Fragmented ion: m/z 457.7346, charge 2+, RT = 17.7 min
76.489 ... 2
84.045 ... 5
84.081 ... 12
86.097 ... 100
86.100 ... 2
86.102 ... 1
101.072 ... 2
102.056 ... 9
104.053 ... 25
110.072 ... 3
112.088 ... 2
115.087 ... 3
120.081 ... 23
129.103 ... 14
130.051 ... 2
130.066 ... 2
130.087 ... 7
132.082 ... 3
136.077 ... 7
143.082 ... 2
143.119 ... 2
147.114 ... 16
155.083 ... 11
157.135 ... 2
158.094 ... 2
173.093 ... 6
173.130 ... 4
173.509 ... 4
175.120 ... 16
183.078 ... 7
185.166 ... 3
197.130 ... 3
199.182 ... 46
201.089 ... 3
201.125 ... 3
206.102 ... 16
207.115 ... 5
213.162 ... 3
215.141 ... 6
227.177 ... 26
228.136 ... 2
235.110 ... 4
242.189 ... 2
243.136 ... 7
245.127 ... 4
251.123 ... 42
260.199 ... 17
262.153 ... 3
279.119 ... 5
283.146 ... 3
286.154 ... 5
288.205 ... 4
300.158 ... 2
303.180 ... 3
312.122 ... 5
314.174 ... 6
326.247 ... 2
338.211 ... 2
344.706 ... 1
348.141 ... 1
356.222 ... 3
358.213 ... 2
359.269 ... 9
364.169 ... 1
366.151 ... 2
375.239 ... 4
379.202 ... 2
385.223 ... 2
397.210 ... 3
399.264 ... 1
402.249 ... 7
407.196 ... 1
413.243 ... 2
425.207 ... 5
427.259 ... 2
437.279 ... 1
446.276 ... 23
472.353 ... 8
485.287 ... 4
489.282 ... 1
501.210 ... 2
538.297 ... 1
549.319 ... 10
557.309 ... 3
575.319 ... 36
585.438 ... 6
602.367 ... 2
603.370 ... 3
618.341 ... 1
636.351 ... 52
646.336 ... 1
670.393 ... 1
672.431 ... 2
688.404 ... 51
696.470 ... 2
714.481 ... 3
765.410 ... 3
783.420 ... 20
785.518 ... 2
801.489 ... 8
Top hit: MFSFVQR (confident)
PTMs: none; Error: +7.3 ppm; Matched intensity: 28%; Backbone bonds with an ion: 6 of 6; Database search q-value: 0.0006; Protein's organism: Saccharomyces cerevisiae; Observed mass: 913.455 Da; Residues the ladder does not order: none
Peak annotations:
ion	m/z
imm Q-NH3	84.045
imm Q	101.072
imm M	104.053
imm R-NH3	112.088
imm F	120.081
y1-NH3+	158.094
y1+	175.120
a2+	251.123
b2+	279.119
y2-NH3+	286.154
y2+	303.180
b3-H2O+	348.141
b3+	366.151
y3-NH3+	385.223
y3+	402.249
y4+	549.319
y5-H2O+	618.341
y5+	636.351
y6-H2O+	765.410
y6+	783.420

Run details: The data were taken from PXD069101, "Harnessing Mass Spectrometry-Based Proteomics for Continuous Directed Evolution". Derived from Saccharomyces cerevisiae. Yeast OrthoRep populations carrying the Arabidopsis methionine synthases AtMS1 or AtMS2 were continuously evolved under rising selenomethionine in methionine-free medium. Label-free untargeted proteomics compared evolved with unevolved (starter) populations of each enzyme to assess target enzyme abundance and host methionine metabolic adaptation. The digestion used trypsin. Fragmentation: HCD.